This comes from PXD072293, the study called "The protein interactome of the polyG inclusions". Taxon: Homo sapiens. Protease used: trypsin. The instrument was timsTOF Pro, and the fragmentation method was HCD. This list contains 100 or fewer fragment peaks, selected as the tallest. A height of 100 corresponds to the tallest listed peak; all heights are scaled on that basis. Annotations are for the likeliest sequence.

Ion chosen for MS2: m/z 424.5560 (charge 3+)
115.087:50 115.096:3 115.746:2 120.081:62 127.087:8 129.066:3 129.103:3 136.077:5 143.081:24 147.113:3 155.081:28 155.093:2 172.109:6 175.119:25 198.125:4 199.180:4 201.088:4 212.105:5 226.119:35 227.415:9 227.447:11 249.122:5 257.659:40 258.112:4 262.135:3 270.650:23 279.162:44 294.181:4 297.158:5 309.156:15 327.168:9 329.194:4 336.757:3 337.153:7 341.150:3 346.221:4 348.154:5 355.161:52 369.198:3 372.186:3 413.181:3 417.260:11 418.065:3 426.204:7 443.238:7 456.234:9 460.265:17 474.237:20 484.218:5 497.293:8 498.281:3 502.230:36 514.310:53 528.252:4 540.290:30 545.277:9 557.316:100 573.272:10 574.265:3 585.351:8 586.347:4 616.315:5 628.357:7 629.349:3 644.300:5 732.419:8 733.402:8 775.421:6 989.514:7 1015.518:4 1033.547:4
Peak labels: y1 (175.119), y2 (346.221), y3 (460.265), y4 (557.316), y4^2 (279.162), y5 (628.357), y6 (775.421), b2 (143.081), b4 (297.158), b7 (644.300), y2-NH3 (329.194), y3-NH3 (443.238), y4-NH3 (540.290), y4-NH3^2 (270.650), a2 (115.087), a7 (616.315), int. PG-CO (127.087), int. GA (129.066), int. PG (155.081), int. AE (201.088), int. PN (212.105), int. APG (226.119), int. AEF (348.154), int. PGAE (355.161), int. PGAEF (502.230), imm F (120.081)
Candidate: AAPGAEFAPNK(carb)R
Reliability: 0.90
Calculated monoisotopic mass: 1270.6418 Da; Precursor error: +3.4 ppm; Share of listed intensity explained: 63%; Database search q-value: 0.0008